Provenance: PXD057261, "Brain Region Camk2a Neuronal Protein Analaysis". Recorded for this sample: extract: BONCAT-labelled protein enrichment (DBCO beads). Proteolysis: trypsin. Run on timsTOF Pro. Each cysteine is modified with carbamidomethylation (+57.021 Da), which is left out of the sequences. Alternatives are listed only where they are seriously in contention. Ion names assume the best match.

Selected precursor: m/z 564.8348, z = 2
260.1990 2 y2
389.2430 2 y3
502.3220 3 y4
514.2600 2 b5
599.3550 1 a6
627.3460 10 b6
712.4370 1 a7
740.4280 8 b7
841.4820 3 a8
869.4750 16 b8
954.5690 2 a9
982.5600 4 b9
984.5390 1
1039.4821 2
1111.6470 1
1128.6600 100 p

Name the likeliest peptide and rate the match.
GEAQKLLELK [99%]

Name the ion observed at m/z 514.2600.
The peak at m/z 514.2600 comes from b5, that is, the first 5 residues (GEAQK), charge 1+.

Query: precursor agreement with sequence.
The calculated m/z is 564.8348, so the error is 0.0 ppm.